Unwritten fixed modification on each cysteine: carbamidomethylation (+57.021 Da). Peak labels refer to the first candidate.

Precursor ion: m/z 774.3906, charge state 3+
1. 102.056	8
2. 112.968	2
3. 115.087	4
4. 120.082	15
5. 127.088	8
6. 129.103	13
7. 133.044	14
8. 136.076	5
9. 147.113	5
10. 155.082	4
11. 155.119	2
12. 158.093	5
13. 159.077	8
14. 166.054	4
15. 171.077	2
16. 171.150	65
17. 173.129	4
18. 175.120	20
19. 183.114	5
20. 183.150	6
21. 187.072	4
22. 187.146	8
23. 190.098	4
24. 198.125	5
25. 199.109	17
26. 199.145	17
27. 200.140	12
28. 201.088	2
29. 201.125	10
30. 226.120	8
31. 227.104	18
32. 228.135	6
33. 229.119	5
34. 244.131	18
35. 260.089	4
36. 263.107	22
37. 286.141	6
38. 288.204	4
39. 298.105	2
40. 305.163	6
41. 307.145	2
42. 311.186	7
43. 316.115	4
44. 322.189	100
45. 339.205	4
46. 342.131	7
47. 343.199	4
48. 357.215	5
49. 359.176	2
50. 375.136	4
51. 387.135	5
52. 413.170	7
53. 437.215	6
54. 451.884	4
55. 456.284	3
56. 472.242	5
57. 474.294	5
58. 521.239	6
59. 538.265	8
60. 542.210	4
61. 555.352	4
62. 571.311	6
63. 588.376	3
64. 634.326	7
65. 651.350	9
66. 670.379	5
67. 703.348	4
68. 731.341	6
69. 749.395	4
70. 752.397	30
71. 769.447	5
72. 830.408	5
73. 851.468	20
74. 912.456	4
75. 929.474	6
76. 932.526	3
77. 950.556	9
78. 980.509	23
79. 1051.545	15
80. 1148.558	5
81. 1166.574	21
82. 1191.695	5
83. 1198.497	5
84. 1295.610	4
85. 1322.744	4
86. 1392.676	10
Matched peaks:
| m/z | ion |
|---|---|
| 175.120 | y1 |
| 322.189 | y2 |
| 437.215 | y3 |
| 538.265 | y4 |
| 651.350 | y5 |
| 752.397 | y6 |
| 851.468 | y7 |
| 980.509 | y8 |
| 1051.545 | y9 |
| 1166.574 | y10 |
| 1295.610 | y11 |
| 1392.676 | y12 |
| 199.145 | b2 |
| 555.352 | b5 |
| 670.379 | b6 |
| 769.447 | b7 |
| 929.474 | b8 |
| 158.093 | y1-NH3 |
| 305.163 | y2-NH3 |
| 521.239 | y4-NH3 |
| 634.326 | y5-NH3 |
| 1148.558 | y10-H2O |
| 912.456 | b8-NH3 |
| 171.150 | a2 |
| 159.077 | internal N[+0.9840]A-CO |
| 173.129 | internal VT-CO |
| 183.114 | internal VT-H2O |
| 187.072 | internal N[+0.9840]A |
| 199.109 | internal PE-CO |
| 201.088 | internal AE |
| 201.125 | internal VT |
| 227.104 | internal PE |
| 229.119 | internal ID |
| 244.131 | internal DK |
| 298.105 | internal EN[+0.9840]A-H2O |
| 316.115 | internal EN[+0.9840]A |
| 342.131 | internal PEN[+0.9840] |
| 343.199 | internal VDK |
| 357.215 | internal DKI |
| 375.136 | internal DVC |
| 387.135 | internal CPE |
| 413.170 | internal PEN[+0.9840]A |
| 456.284 | internal VDKI |
| 472.242 | internal DKID |
| 542.210 | internal PEN[+0.9840]AE |
| 102.056 | immonium E |
| 120.082 | immonium F |
| 133.044 | immonium C(cam) |
Match: VVDKIDVCPEN[+0.9840]AEVTLTDFR
Conf.: 0.98
Alternative assignments: none found
Modifications: deamidation on N11
Molecular formula: C100H161N25O36S
Precursor error: +10.5 ppm
Cleavages seen: 16 of 19
Protein: Cartilage oligomeric matrix protein (COMP, P49747)
Neutral mass: 2320.150 Da
Stretches of unproven order: D3-I5

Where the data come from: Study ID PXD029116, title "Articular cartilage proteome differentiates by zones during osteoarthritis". The sample analysed here came from Homo sapiens. Experimental condition: material: articular cartilage; extract: deep zone. enzyme=trypsin. The experiment used Q Exactive as its mass spectrometer.